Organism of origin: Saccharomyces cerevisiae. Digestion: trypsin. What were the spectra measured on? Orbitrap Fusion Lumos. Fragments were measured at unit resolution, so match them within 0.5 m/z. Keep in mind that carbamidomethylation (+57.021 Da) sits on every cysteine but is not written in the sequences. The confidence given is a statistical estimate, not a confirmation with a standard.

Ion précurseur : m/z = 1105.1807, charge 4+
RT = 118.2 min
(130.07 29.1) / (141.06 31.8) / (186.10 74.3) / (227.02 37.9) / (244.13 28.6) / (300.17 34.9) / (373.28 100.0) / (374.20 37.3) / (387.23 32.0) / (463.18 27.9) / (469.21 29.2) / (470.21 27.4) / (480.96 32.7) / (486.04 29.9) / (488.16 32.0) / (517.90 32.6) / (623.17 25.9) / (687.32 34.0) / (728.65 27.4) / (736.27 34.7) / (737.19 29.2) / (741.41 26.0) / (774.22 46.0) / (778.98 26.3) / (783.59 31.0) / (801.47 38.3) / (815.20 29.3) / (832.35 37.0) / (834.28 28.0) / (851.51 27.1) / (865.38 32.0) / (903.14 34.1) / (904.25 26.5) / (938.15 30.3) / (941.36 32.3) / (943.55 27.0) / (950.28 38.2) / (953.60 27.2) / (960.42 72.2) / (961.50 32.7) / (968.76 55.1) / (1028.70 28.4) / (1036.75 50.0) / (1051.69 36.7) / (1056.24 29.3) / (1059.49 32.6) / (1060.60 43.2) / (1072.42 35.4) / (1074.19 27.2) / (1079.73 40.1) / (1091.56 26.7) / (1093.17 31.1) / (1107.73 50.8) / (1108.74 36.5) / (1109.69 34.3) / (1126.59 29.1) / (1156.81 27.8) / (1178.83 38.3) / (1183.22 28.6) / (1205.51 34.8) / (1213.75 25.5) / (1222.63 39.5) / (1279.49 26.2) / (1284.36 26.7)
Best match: ANEDIDADMES[Phospho]EARDREQS[Phospho]EEEEDIEDFGESEANPEK
How sure: 90%
Modifications: phosphorylation on S11 and phosphorylation on S19
Chemical formula: C169H259N47O86P2S
Theoretical neutral mass: 4416.6534 Da
Precursor mass error: +9.1 ppm
Share of listed intensity explained: 28%
Precursor neutral mass: 4416.694 Da
What each peak is: 373.28 -> y3, 244.13 -> y4^2, 687.32 -> y6, 774.22 -> y7, 960.42 -> y9, 480.96 -> y9^2, 1107.73 -> y10, 1222.63 -> y11, 186.10 -> b2, 130.07 -> y1-NH3, 469.21 -> y4-H2O, 943.55 -> y9-NH3, 961.50 -> y9 13C, 1108.74 -> y10 13C